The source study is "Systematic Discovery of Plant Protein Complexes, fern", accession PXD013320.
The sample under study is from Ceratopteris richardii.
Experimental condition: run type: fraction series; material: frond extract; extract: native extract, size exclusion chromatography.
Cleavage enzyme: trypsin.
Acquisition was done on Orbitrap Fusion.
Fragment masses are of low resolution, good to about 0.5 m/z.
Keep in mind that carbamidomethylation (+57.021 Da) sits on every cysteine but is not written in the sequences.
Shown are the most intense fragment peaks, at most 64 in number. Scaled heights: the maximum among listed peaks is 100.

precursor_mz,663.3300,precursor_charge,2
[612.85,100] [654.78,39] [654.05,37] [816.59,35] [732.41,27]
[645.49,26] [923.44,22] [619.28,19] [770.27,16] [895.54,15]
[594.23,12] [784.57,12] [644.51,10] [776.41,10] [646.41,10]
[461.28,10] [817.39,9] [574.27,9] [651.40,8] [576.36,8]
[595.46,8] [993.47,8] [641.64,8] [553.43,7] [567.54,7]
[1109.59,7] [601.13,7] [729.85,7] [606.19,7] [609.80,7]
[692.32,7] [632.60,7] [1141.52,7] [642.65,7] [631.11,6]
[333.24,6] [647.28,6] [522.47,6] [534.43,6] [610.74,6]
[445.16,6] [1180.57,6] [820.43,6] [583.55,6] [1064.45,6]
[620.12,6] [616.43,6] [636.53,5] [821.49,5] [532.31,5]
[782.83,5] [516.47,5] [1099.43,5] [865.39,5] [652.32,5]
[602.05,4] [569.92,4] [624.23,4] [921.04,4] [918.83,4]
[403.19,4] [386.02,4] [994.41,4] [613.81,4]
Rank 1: LADMYASLQASR (very strong)
Modified residues: none | Chemical formula: C56H92N16O19S | Theoretical neutral mass: 1324.6445 Da | Precursor mass error: +0.7 ppm | Measured neutral mass: 1324.645 Da | Order taken from the database: L1-A2, D3-M4, A6-S7, S11-R12
Peaks accounted for: 333.24: y3 | 403.19: a4 | 461.28: y4 | 574.27: y5 | 576.36: b5-H2O | 594.23: b5 | 654.78: prec-H2O^2+ | 732.41: y7 | 865.39: b8 | 895.54: y8 | 993.47: b9 | 994.41: b9 13C | 1064.45: b10 | 1141.52: y10